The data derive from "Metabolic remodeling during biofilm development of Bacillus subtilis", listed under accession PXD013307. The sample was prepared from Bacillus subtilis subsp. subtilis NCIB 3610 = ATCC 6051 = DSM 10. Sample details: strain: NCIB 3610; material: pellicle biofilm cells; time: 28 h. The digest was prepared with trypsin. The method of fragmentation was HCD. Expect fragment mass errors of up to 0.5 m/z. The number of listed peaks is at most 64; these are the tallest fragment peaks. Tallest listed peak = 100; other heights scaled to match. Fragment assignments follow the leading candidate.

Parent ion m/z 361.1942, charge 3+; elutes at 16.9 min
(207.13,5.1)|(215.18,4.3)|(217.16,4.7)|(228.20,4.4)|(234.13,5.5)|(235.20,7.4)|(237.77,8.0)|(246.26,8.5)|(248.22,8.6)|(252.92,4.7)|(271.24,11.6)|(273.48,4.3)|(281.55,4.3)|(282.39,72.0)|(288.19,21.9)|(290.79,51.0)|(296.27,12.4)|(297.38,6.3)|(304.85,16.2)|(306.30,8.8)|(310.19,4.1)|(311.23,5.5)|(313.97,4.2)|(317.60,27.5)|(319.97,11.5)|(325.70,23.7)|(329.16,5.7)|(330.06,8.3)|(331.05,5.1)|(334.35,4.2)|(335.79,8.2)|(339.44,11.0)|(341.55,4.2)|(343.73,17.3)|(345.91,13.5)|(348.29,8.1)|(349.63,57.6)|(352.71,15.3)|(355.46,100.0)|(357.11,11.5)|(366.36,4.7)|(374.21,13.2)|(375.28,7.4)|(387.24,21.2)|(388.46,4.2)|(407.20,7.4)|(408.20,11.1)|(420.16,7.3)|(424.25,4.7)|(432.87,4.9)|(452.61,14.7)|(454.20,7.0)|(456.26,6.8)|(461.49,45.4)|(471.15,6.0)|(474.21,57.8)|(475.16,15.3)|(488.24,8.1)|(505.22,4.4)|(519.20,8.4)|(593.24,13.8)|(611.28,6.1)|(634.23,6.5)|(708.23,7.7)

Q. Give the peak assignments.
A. 288.19 = y2 +IR | 387.24 = y3 +V | 474.21 = y4 +S | 237.77 = y4++ | 611.28 = y5 +H | 306.30 = y5++ | 432.87 = y7++ +RP | 461.49 = y8++ +G | 374.21 = b3 +C(cam)GR | 471.15 = b4 +P | 304.85 = b5++ +H | 348.29 = b6++ +S | 271.24 = y2-NH3 | 357.11 = b3-NH3 | 355.46 = precursor-H2O+++ | 475.16 = y4 isotope

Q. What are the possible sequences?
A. C(cam)GRPHSVIR [secure, 99%]

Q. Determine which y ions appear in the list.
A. y2, y3, y4, y5, y7 and y8.

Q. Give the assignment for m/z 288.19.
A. Peak at m/z 288.19, assigned y2: the last 2 residues (IR), charge 1+.

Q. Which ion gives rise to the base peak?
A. The ion precursor-H2O+++ accounts for m/z 355.46: the whole peptide after loss of water.

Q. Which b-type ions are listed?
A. b3, b4, b5 and b6.